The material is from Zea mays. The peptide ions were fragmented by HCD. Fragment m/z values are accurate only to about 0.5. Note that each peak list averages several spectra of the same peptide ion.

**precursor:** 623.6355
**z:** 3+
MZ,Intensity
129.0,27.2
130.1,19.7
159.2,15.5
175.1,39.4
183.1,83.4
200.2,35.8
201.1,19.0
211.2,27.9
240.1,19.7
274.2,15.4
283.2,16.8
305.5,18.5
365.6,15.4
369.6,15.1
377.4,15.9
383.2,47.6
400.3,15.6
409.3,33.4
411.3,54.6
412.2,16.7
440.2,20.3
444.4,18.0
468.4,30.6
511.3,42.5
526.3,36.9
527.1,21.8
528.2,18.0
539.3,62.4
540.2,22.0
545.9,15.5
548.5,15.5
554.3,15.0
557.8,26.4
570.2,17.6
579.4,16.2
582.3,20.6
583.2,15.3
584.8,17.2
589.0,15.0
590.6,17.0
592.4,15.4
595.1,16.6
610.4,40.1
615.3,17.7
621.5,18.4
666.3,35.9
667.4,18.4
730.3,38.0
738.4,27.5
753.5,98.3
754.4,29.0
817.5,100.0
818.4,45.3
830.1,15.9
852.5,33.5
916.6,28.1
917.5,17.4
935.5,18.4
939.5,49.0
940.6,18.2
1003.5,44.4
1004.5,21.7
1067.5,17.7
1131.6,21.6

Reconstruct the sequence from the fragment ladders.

At charge 3+, a precursor m/z of 623.6355 gives a neutral mass of 1867.885 Da.

Beginning at water plus a proton (19.018), read the y ions from the C-terminus:
y1 175.1: +156.1 = R
y2 274.2: +99.1 = V
y3 411.3: +137.1 = H
y4 526.3: +115.0 = D
y6 730.3: +204.0 = a mass that would fit C + T, or F + G, or G + M(+15.99)
y7 817.5: +87.2 = S
y8 916.6: +99.1 = V
y9 1003.5: +86.9 = S
y10 1131.6: +128.1 = K/Q
Subtracting the last y ion from MH+: 737.3 = an unassigned stretch

b ions: N-terminus first, starting mass one proton (1.007):
b2 211.2: +210.2 = a mass that would fit L/I + P
b4 383.2: +172.0 = a mass that would fit A + T, or D + G
b5 440.2: +57.0 = G
b6 539.3: +99.1 = V
b7 610.4: +71.1 = A
b8 738.4: +128.0 = K/Q

What the steps support is <gap 210.2><gap 172.0>GVA(K/Q)(K/Q)SVS<gap 204.0>DHVR; they leave the rest open.

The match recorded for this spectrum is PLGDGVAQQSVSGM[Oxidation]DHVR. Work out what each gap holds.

PL accounts for the 210.2 gap (calc. 210.137).
GD accounts for the 172.0 gap (calc. 172.048).
GM[Oxidation] accounts for the 204.0 gap (calc. 204.057).
The whole peptide comes to 1867.885 Da, against 1867.885 measured.

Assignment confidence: 99%
Explained peaks: 175.1: y1; 274.2: y2; 411.3: y3; 526.3: y4; 730.3: y6; 817.5: y7; 409.3: y7(2+); 916.6: y8; 1003.5: y9; 1131.6: y10; 666.3: y12(2+); 444.4: y12(3+); 830.1: y16(2+); 211.2: b2; 383.2: b4; 440.2: b5; 539.3: b6; 610.4: b7; 738.4: b8; 592.4: b7-18; 935.5: b10-18; 468.4: b10-18(2+); 412.2: y3 13C; 540.2: b6 13C; 818.4: y7 13C; 917.5: y8 13C; 1004.5: y9 13C